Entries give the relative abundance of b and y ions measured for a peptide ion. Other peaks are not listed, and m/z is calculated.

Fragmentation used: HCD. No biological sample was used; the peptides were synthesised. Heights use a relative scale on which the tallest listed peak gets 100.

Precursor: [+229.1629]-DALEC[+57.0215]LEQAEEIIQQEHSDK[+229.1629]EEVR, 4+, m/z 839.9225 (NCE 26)
- 175.119[6] "y1"
- 274.187[14] "y2"
- 345.197[2] "b1"
- 403.230[3] "y3"
- 416.234[3] "b2"
- 445.269[8] "y5 2+"
- 502.782[4] "y6 2+"
- 529.318[16] "b3"
- 532.273[2] "y4"
- 538.608[4] "y11 3+"
- 546.298[16] "y7 2+"
- 576.302[11] "y12 3+"
- 613.997[7] "y13 3+"
- 614.828[19] "y8 2+"
- 657.011[7] "y14 3+"
- 658.361[42] "b4"
- 679.349[16] "y9 2+"
- 700.025[15] "y15 3+"
- 723.704[15] "y16 3+"
- 743.378[28] "y10 2+"
- 766.391[26] "y17 3+"
- 807.408[60] "y11 2+"
- 809.405[19] "y18 3+"
- 818.392[64] "b5"
- 847.099[6] "y19 3+"
- 863.950[98] "y12 2+"
- 889.530[6] "y5"
- 900.443[5] "y20 3+"
- 920.492[59] "y13 2+"
- 931.476[49] "b6"
- 942.472[1] "b20 3+"
- 943.457[1] "y21 3+"
- 985.013[67] "y14 2+"
- 1028.501[16] "b22 3+"
- 1049.534[100] "y15 2+"
- 1060.518[46] "b7"
- 1061.524[21] "b23 3+"
- 1085.053[84] "y16 2+"
- 1133.547[4] "b17 2+"
- 1149.082[46] "y17 2+"
- 1177.063[2] "b18 2+"
- 1188.577[14] "b8"
- 1213.604[28] "y18 2+"
- 1228.648[1] "y8"
- 1234.576[2] "b19 2+"
- 1259.614[8] "b9"
- 1270.146[4] "y19 2+"
- 1388.656[3] "b10"
- 1517.699[4] "b11"
- 1630.783[2] "b12"

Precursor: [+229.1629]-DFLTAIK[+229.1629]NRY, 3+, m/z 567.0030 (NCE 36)
- 182.081[25] "y1"
- 345.197[62] "b1"
- 492.266[75] "b2"
- 497.306[25] "y6 2+"
- 547.830[12] "y7 2+"
- 604.372[25] "y8 2+"
- 605.350[75] "b3"
- 624.392[62] "b7 2+"
- 677.906[100] "y9 2+"
- 681.413[62] "b8 2+"
- 706.397[62] "b4"
- 777.434[88] "b5"
- 809.483[12] "y4"
- 890.518[25] "b6"
- 993.604[25] "y6"
- 1094.652[25] "y7"

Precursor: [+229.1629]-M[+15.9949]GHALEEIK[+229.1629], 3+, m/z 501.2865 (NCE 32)
- 245.184[2] "y2 2+"
- 286.147[100] "b3 2+"
- 321.665[93] "b4 2+"
- 376.276[75] "y1"
- 377.206[1] "b1"
- 378.207[23] "b5 2+"
- 434.227[4] "b2"
- 442.729[28] "b6 2+"
- 489.360[54] "y2"
- 507.250[19] "b7 2+"
- 563.792[2] "b8 2+"
- 571.286[21] "b3"
- 618.402[57] "y3"
- 642.323[17] "b4"
- 747.445[70] "y4"
- 755.407[3] "b5"
- 860.529[22] "y5"
- 884.450[1] "b6"
- 931.566[5] "y6"
- 1013.492[2] "b7"

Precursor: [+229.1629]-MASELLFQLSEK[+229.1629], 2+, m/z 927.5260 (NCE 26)
- 361.211[46] "b1"
- 376.276[71] "y1"
- 432.248[33] "b2"
- 505.318[30] "y2"
- 519.280[21] "b3"
- 592.350[79] "y3"
- 648.322[53] "b4"
- 705.434[54] "y4"
- 761.406[69] "b5"
- 833.493[61] "y5"
- 874.491[100] "b6"
- 980.561[95] "y6"
- 1021.559[56] "b7"
- 1093.646[45] "y7"
- 1149.618[48] "b8"
- 1206.729[33] "y8"
- 1262.702[42] "b9"
- 1349.734[16] "b10"
- 1422.804[30] "y10"
- 1478.776[23] "b11"
- 1493.841[28] "y11"

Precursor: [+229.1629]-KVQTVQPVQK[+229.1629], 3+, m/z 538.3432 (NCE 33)
- 293.200[10] "b3 2+"
- 302.205[4] "y3 2+"
- 343.724[21] "b4 2+"
- 350.731[28] "y4 2+"
- 376.276[22] "y1"
- 414.761[3] "y5 2+"
- 457.334[31] "b2"
- 504.334[36] "y2"
- 585.392[22] "b3"
- 603.403[9] "y3"
- 686.440[24] "b4"
- 700.456[100] "y4"
- 785.508[20] "b5"
- 828.514[11] "y5"
- 913.567[18] "b6"

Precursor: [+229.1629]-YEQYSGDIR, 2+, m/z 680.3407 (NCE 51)
- 175.119[100] "y1"
- 288.203[94] "y2"
- 393.234[25] "b1"
- 522.276[33] "b2"
- 547.283[1] "y5"
- 650.335[16] "b3"
- 813.398[2] "b4"

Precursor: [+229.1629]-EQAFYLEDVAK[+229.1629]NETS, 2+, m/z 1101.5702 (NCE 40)
- 359.213[86] "b1"
- 487.271[100] "b2"
- 558.308[89] "b3"
- 705.377[76] "b4"
- 807.441[21] "y5"
- 868.440[51] "b5"
- 876.982[7] "b11 2+"
- 878.478[18] "y6"
- 977.547[15] "y7"
- 981.524[17] "b6"
- 998.525[4] "b13 2+"
- 1110.567[10] "b7"
- 1221.616[6] "y9"
- 1225.594[32] "b8"
- 1324.662[5] "b9"
- 1497.763[3] "y11"

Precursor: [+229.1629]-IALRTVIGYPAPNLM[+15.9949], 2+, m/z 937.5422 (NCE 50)
- 166.053[60] "y1"
- 279.137[23] "y2"
- 343.254[89] "b1"
- 414.291[100] "b2"
- 490.233[2] "y4"
- 498.842[5] "b7 2+"
- 527.375[54] "b3"
- 608.884[6] "b9 2+"
- 657.411[6] "b10 2+"
- 683.477[12] "b4"
- 784.524[6] "b5"
- 883.593[5] "b6"
- 996.677[4] "b7"
- 1053.698[9] "b8"

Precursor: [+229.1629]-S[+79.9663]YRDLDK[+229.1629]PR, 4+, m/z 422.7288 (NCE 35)
- 136.589[2] "y2 2+"
- 175.119[47] "y1"
- 272.172[17] "y2"
- 315.218[100] "y3 2+"
- 358.670[9] "b3 2+"
- 372.732[34] "y4 2+"
- 376.894[6] "y7 3+"
- 397.169[16] "b1"
- 416.184[9] "b4 2+"
- 429.274[64] "y5 2+"
- 431.249[80] "y8 3+"
- 486.787[60] "y6 2+"
- 530.239[11] "b6 2+"

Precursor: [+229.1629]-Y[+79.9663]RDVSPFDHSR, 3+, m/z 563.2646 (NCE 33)
- 175.119[18] "y1"
- 262.151[4] "y2"
- 315.154[3] "b2 2+"
- 372.668[41] "b3 2+"
- 379.683[10] "y6 2+"
- 399.210[65] "y3"
- 422.202[11] "b4 2+"
- 423.199[4] "y7 2+"
- 465.718[15] "b5 2+"
- 514.237[5] "y4"
- 587.778[5] "b7 2+"
- 645.292[100] "b8 2+"
- 661.305[3] "y5"
- 713.821[6] "b9 2+"
- 744.328[2] "b3"
- 757.337[6] "b10 2+"
- 758.358[20] "y6"
- 845.390[7] "y7"
- 944.458[7] "y8"

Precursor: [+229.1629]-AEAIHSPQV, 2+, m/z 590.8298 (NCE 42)
- 118.086[1] "y1"
- 246.145[10] "y2"
- 301.207[7] "b1"
- 343.198[26] "y3"
- 376.219[16] "b5 2+"
- 419.735[14] "b6 2+"
- 430.250[35] "b2"
- 468.261[7] "b7 2+"
- 501.287[100] "b3"
- 532.290[3] "b8 2+"
- 614.371[87] "b4"
- 751.430[13] "b5"
- 838.462[3] "b6"

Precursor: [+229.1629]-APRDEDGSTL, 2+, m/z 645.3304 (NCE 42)
- 132.102[8] "y1"
- 233.150[17] "y2"
- 301.207[31] "b1"
- 398.260[3] "b2"
- 399.719[19] "b5 2+"
- 457.232[100] "b6 2+"
- 485.743[9] "b7 2+"
- 529.259[10] "b8 2+"
- 579.783[8] "b9 2+"
- 669.388[2] "b4"
- 913.458[8] "b6"
- 970.479[3] "b7"
- 989.453[13] "y9"